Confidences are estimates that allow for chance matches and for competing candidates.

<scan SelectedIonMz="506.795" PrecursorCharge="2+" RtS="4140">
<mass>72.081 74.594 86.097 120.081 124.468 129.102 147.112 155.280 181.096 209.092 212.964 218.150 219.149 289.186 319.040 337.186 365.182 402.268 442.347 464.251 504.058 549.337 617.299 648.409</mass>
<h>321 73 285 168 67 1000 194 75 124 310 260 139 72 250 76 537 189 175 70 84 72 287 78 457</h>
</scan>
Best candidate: (pyro)-QPGVVFIAAK
Confidence: 99%
Modifications: cyclisation to pyroglutamate on the N-terminus
Formula: C49H77N11O12
Monoisotopic mass: 1011.5753 Da
Cleavages seen: 7 of 9
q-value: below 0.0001
Ions assigned:
72.08,immonium V
86.10,immonium L/I
120.08,immonium F
129.10,y1-18
147.11,y1
181.10,a2
209.09,b2
218.15,y2
289.19,y3
337.19,a4
365.18,b4
402.27,y4
464.25,b5
549.34,y5
648.41,y6

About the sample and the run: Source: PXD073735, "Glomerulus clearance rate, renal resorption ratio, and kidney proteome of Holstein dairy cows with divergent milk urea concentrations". The biological material was derived from Bos taurus. The sample: strain: German Holstein; material: kidney cortex and medulla; medium: total mixed ration, 15% crude protein. The proteins were cleaved with trypsin. MS used: Q Exactive HF.